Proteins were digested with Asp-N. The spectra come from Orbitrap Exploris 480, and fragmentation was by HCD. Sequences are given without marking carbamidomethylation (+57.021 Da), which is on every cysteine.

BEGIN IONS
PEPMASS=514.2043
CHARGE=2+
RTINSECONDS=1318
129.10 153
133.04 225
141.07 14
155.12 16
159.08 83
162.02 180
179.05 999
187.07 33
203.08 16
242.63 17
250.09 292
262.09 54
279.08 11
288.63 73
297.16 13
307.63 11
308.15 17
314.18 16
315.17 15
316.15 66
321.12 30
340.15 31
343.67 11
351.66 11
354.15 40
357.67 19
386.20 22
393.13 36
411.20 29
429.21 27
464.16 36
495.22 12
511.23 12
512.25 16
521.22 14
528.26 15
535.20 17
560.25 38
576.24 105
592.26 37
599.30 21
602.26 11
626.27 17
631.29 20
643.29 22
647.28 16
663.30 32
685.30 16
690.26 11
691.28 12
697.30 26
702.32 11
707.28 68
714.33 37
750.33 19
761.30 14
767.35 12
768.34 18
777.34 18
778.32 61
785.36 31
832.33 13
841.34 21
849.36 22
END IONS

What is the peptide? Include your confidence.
{"DAKNM[Oxidation]MAAC": 0.90, "DAKNMM[Oxidation]AAC": 0.05}

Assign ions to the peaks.
imm(C(cam)): 133.04
a2: 159.08
y1: 179.05
b2: 187.07
internal MA: 203.08
y2: 250.09
internal NM[Oxidation]: 262.09
internal M[Oxidation]M: 279.08
b5++: 288.63
b3-H2O: 297.16
internal AKN: 314.18
b3: 315.17
y3: 321.12
b6++: 354.15
internal NM[Oxidation]M: 393.13
b4-H2O: 411.20
b4: 429.21
internal NM[Oxidation]MA: 464.16
b5-CH4SO: 512.25
internal KNM[Oxidation]M: 521.22
y5-CH4SO: 535.20
b5: 576.24
b6-CH4SO: 643.29
b6-NH3: 690.26
b6: 707.28
b7-CH4SO: 714.33
a7: 750.33
b7-NH3: 761.30
y7-CH4SO: 777.34
b7: 778.32
b8-CH4SO: 785.36
b8-NH3: 832.33
y7: 841.34
b8: 849.36

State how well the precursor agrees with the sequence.
The calculated m/z is 514.2039, so the error is +0.8 ppm.

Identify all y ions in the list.
y1, y2, y3 and y7.

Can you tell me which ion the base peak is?
m/z 179.05, ion y1, the last residue (C), charge 1+.